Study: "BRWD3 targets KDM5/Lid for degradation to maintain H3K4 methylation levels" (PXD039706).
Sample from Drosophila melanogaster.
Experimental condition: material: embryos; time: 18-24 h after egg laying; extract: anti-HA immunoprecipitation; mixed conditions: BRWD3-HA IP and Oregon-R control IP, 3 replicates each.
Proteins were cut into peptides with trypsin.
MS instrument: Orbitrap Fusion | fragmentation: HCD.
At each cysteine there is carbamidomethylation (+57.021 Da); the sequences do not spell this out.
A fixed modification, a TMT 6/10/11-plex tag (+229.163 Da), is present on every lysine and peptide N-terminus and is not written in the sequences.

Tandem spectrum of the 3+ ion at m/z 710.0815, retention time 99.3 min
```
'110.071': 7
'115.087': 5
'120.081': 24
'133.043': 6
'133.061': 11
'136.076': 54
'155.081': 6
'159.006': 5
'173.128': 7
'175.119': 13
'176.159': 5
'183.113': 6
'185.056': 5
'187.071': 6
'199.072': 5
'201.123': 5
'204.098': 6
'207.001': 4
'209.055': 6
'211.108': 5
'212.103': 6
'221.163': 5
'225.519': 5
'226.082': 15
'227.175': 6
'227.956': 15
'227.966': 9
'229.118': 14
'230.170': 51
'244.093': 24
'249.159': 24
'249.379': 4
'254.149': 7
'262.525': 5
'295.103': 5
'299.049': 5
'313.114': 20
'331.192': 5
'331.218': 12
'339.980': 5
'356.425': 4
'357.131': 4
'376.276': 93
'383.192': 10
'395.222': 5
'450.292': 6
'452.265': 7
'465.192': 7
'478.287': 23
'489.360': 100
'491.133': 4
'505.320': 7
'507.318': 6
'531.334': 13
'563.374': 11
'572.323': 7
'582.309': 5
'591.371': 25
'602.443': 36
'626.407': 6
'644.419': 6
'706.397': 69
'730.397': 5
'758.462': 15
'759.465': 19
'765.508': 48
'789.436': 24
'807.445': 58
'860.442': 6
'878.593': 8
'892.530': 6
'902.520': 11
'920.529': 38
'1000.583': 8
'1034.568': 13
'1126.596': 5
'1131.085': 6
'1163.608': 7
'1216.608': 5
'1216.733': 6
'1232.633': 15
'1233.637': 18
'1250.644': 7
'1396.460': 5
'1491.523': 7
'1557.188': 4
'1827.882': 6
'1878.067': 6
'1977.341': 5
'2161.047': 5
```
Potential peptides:
1. TFIDTINESIYIIK (very strong, 99%)
Elemental formula: C94[13C]8H164N18[15N]2O28; Calculated monoisotopic mass: 2127.2233 Da; Mass error: -0.3 ppm; Matched intensity: 67%; Bond coverage: 13 of 13; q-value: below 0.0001; Protein match: ORF (ORF, Q8I7Q1); Protein positions: 336-349; Protein's organism: Drosophila melanogaster; Residues the ladder does not order: none
Ion assignments: 489.36 y2; 376.28 y1; 706.40 b4; 807.45 b5; 136.08 Imm-Y; 230.17 whole tag; 765.51 y4; 920.53 b6; 602.44 y3; 591.37 b3; 120.08 Imm-F; 789.44 b5-H2O; 244.09 internal NE; 478.29 b2; 1233.64 b9-H2O M+1; 226.08 internal NE-H2O; 1232.63 b9-H2O; 229.12 internal ID; 1034.57 b7; 331.22 b1; 902.52 b6-H2O; 563.37 a3; 878.59 y5; 1163.61 b8; 1250.64 b9; 173.13 internal SI-CO; 183.11 internal SI-H2O; 892.53 a6; 227.18 internal II; 450.29 a2; 201.12 internal SI